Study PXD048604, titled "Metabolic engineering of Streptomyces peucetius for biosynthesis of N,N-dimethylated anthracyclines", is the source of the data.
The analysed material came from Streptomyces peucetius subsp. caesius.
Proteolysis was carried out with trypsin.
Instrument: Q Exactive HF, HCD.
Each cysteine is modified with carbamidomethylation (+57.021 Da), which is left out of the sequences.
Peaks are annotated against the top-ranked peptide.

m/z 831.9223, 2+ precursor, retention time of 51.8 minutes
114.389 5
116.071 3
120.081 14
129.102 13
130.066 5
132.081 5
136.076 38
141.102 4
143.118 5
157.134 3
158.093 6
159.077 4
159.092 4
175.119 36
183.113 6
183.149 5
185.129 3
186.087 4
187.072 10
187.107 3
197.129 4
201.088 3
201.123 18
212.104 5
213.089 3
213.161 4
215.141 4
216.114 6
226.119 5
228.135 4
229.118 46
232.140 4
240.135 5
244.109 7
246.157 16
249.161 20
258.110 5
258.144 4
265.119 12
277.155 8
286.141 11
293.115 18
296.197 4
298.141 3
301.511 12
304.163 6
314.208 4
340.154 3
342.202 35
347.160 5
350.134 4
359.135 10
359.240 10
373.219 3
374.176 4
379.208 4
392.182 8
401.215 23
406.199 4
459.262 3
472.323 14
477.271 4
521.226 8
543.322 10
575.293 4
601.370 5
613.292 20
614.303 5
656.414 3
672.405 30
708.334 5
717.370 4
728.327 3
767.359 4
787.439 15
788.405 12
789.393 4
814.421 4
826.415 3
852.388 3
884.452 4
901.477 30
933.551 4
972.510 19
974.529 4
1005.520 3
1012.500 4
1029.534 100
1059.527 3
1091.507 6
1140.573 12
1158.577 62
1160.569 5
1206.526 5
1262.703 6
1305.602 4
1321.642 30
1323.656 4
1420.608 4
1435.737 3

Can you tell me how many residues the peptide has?
15 residues long.

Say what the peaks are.
175.119 -> y1; 246.157 -> y2; 359.240 -> y3; 472.323 -> y4; 601.370 -> y5; 672.405 -> y6; 787.439 -> y7; 901.477 -> y8; 972.510 -> y9; 1029.534 -> y10; 1158.577 -> y11; 1321.642 -> y12; 229.118 -> b2; 342.202 -> b3; 158.093 -> y1-NH3; 884.452 -> y8-NH3; 1012.500 -> y10-NH3; 1140.573 -> y11-H2O; 201.123 -> a2; 314.208 -> a3; 157.134 -> int(LA-CO); 159.077 -> int(EG-CO); 185.129 -> int(LA); 186.087 -> int(AN); 187.072 -> int(EG); 201.088 -> int(AE); 249.161 -> int(LY-CO); 258.110 -> int(EGA); 265.119 -> int(YE-CO); 277.155 -> int(LY); 293.115 -> int(YE); 350.134 -> int(YEG); 392.182 -> int(DLY); 406.199 -> int(LYE); 521.226 -> int(DLYE); 136.076 -> Y immonium

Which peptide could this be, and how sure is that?
1) IDLYEGANDAELLAR, secure